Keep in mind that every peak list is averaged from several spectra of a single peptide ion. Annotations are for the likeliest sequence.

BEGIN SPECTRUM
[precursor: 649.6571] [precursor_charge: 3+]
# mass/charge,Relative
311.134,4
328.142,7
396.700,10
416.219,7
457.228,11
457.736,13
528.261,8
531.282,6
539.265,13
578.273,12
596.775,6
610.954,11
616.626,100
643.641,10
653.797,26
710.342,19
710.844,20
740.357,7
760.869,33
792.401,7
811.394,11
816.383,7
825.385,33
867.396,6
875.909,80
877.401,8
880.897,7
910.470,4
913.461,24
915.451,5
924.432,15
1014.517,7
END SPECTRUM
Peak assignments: 416.22: y4, 792.40: y7, 396.70: y7 2+, 539.27: y10 2+, 596.78: y11 2+, 653.80: y12 2+, 710.34: y13 2+, 760.87: y14 2+, 825.39: y15 2+, 875.91: y16 2+, 924.43: y17 2+, 616.63: y17 3+, 528.26: b5, 816.38: y15-H2O 2+, 867.40: y16-NH3 2+, 643.64: precursor-H2O 3+, 328.14: internal-PTE, 710.84: y13 2+ M+1
Sequence: VPTETINDVADGYRPSGR, firm
Modified residues: none | Formula: C82H131N25O30 | Calculated monoisotopic mass: 1945.9494 Da | Matched intensity: 76% | Order taken from the database: V9-D11, G12-R14, P15-R18

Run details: Taxonomy: Zea mays. Fragmentation type: CID.